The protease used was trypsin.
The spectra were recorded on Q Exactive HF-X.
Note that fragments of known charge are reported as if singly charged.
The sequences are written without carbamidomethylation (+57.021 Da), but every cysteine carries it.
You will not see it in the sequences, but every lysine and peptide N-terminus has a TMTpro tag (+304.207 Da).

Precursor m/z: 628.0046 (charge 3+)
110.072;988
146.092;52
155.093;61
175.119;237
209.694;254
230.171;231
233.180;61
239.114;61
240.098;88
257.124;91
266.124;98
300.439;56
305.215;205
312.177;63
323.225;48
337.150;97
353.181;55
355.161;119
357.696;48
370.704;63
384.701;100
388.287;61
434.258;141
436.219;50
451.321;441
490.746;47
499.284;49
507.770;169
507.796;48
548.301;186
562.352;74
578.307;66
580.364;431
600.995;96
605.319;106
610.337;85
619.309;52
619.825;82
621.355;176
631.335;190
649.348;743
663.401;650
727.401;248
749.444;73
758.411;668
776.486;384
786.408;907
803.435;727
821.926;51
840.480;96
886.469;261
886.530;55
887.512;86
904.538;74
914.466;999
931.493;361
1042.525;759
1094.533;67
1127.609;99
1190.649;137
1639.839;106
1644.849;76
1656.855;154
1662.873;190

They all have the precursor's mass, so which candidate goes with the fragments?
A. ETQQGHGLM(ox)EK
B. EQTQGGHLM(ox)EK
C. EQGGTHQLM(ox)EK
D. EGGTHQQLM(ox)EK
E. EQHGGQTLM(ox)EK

Answer D: EGGTHQQLM(ox)EK. Ion types: b and y; matched: 7 for A, 7 for B, 8 for C, 11 for D and 7 for E.

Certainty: secure
Fragment annotation: [(110.07, "H immonium"), (239.11, "int(TH)"), (257.12, "int(QQ)"), (266.12, "int(HQ)"), (305.22, "whole tag"), (384.70, "b5-H2O²⁺"), (434.26, "b1"), (451.32, "y1"), (548.30, "b3"), (562.35, "y2-H2O"), (578.31, "b8²⁺"), (580.36, "y2"), (621.36, "a4"), (631.34, "b4-H2O"), (649.35, "b4"), (663.40, "y3-CH4SO"), (727.40, "y3"), (758.41, "a5"), (776.49, "y4-CH4SO"), (786.41, "b5"), (840.48, "y4"), (886.47, "a6"), (904.54, "y5-CH4SO"), (914.47, "b6"), (1042.53, "b7")]